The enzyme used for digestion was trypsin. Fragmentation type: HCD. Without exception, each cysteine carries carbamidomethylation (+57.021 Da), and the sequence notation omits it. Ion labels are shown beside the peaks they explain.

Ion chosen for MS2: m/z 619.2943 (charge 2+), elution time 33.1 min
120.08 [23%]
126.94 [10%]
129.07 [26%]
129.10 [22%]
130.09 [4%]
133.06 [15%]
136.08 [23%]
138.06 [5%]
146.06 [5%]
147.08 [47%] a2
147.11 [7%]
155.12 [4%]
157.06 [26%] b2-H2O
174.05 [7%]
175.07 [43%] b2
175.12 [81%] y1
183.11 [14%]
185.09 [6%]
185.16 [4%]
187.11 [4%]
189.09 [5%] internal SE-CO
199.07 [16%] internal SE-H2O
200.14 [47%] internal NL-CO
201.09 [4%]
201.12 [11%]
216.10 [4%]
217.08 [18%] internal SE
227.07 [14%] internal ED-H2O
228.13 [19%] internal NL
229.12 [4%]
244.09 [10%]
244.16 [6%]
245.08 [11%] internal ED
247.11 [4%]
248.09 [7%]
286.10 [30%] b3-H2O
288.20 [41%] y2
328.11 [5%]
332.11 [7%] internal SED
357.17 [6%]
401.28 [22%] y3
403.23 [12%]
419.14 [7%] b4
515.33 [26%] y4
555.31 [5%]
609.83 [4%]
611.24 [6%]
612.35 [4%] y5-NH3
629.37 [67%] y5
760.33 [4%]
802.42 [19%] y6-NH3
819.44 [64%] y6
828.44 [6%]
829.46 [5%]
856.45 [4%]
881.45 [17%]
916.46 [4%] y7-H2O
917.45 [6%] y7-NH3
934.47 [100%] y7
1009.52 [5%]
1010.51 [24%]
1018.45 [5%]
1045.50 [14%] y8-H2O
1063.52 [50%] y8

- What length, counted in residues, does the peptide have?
  Number of residues: 10.

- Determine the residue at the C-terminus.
  Arginine, written R.

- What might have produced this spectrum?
  SSEDW[Trp->Kynurenin]NNLLR
How sure: probable
Alternative assignments: none

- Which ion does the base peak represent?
  Ion: y7. m/z: 934.47. Corresponds to the last 7 residues (DWNNLLR), charge 1+.

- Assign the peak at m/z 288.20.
  m/z 288.20 is y2: the last 2 residues (LR), charge 1+.

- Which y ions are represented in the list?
  y1, y2, y3, y4, y5, y6, y7 and y8.

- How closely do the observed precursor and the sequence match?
  Taking 619.2940 as the calculated m/z, the error equals +0.5 ppm.